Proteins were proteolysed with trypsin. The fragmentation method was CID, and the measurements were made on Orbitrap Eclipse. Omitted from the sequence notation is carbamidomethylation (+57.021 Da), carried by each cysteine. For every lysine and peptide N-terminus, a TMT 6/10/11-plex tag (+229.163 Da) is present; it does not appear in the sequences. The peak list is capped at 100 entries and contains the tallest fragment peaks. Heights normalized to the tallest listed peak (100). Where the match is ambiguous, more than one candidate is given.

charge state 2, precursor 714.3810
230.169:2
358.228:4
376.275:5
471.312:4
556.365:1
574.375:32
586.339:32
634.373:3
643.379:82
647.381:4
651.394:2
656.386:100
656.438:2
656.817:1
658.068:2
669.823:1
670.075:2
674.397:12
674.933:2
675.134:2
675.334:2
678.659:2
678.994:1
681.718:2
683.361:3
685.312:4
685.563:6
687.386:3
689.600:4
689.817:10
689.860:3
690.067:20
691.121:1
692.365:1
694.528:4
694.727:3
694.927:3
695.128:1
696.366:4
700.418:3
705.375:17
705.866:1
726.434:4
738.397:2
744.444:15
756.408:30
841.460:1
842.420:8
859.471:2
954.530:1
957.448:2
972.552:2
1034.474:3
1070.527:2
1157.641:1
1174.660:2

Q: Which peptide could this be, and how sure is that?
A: QIDTS[Phospho]PTK
ID confidence: 99%

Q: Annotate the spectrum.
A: 376.28 y1; 574.38 y3; 842.42 y5; 957.45 y6; 1070.53 y7; 358.23 b1; 471.31 b2; 586.34 b3; 687.39 b4; 556.37 y3-H2O; 744.44 y5-H3PO4; 859.47 y6-H3PO4; 972.55 y7-H3PO4; 756.41 b5-H3PO4; 1034.47 b7-H2O; 705.38 prec-H2O++; 705.87 prec-NH3++; 230.17 intact tag

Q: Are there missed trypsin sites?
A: No, none.

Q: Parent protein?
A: F-box domain-containing protein (PF3D7_0614700, C6KSY8), residues 321 to 328.